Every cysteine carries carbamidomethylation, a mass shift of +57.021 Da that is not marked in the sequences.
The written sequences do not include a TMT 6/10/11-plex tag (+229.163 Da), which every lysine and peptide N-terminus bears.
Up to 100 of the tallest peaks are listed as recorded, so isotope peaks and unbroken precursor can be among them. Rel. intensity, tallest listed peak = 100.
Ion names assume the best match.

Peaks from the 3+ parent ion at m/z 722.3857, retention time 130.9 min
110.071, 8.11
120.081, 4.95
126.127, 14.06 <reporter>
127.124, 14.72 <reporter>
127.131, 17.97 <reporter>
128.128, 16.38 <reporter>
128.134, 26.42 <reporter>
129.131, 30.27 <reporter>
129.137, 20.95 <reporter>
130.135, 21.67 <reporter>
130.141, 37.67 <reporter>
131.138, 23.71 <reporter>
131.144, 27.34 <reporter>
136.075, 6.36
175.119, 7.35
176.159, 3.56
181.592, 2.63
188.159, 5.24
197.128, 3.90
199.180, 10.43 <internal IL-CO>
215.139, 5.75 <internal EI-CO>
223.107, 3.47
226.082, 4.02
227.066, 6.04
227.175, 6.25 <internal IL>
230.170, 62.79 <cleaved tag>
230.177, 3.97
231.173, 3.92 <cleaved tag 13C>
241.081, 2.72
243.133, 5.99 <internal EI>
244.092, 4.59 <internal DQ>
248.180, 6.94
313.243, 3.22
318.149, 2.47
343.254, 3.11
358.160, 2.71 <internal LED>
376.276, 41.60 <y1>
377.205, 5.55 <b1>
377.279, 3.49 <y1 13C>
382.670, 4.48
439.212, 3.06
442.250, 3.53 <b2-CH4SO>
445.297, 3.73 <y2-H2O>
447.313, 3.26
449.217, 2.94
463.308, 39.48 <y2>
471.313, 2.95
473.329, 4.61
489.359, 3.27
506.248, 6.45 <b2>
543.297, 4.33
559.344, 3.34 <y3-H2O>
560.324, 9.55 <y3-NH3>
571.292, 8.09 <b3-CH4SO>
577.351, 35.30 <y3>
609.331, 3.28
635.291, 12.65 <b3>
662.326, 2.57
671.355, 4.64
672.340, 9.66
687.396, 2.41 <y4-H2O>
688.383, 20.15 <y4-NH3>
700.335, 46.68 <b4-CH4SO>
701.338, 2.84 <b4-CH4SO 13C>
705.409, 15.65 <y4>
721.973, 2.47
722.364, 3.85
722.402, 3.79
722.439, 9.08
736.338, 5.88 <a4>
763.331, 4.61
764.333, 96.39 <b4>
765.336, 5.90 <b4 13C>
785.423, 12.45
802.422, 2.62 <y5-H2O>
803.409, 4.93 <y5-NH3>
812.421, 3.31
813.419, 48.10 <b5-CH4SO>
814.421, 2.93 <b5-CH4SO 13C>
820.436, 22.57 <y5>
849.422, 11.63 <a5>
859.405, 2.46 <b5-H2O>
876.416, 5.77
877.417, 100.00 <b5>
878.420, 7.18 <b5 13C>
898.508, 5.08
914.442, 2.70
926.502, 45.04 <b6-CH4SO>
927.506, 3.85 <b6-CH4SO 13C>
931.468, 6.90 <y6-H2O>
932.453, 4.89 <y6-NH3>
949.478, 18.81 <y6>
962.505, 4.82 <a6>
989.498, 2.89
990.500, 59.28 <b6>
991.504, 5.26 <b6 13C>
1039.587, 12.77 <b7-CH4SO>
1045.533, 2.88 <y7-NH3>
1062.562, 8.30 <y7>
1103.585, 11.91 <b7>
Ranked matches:
- M(ox)EEEILLLEDQNSK (secure)
Modified residues: oxidation on M1; Formula: C87[13C]8H159N19[15N]2O33S; Calculated monoisotopic mass: 2164.1339 Da; Error: +0.6 ppm; Intensity explained: 86%; Bond coverage: 13 of 13; Precursor neutral mass: 2164.135 Da; Order not fixed by the main ion series: none

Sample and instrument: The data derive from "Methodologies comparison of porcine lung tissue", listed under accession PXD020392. The analysed material came from Sus scrofa domesticus. The sample: material: lung tissue; tmt mix: control and hydrogen sulfide inhalation lung samples; fraction: fraction 4. Enzymatic digestion was performed using trypsin. Spectra from Orbitrap Fusion Lumos, fragmentation method HCD.